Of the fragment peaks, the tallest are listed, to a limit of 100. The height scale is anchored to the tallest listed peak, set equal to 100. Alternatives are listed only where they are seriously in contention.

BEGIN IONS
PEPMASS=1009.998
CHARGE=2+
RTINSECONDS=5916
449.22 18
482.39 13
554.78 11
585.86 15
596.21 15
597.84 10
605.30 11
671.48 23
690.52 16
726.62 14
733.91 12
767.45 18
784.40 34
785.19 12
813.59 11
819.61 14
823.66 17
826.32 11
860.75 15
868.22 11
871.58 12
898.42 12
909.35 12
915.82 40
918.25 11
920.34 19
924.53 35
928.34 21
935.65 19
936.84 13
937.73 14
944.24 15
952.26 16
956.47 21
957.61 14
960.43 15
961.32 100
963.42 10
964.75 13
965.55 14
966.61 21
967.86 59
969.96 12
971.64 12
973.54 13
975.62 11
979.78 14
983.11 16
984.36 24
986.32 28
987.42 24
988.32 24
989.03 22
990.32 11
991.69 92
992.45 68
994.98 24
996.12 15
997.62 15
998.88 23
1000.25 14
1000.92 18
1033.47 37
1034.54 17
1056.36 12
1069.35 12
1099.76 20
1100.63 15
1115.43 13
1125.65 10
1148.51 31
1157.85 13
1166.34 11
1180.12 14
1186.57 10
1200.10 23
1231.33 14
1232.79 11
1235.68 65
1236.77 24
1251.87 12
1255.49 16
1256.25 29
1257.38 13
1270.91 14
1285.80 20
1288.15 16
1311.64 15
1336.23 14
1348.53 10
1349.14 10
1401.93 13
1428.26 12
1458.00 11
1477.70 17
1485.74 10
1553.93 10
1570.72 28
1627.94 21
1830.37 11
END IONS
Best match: (+57.02)-NLQEEISDLTEQLGSTGK (confidence 85%)
Modifications: carbamidomethylation on the N-terminus; Protein: Myosin-7 (Myh7, Q91Z83); Residues: 1504-1521
Explained peaks:
  449.22 y5
  690.52 y7
  920.34 y9
  1033.47 y10
  1148.51 y11
  1235.68 y12
  1348.53 y13
  1477.70 y14
  924.53 y17++
  784.40 b6
  871.58 b7
  986.32 b8
  1570.72 b13
  1627.94 b14
  767.45 b6-NH3
  1311.64 b11-H2O
  1000.92 precursor-H2O++
  1034.54 y10 M+1
  1236.77 y12 M+1

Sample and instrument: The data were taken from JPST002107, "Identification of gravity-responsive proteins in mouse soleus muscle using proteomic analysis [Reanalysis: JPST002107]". Organism(s): Mus musculus. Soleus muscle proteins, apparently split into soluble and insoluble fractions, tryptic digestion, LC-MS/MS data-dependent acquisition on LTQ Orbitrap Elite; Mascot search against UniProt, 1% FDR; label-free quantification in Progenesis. Conditions of this sample: strain: C57BL/6J; material: soleus muscle; treatment: hypergravity. Cleaved with trypsin. The experiment used LTQ Orbitrap Elite as its mass spectrometer. The fragment scans are low resolution (about ±0.5 m/z).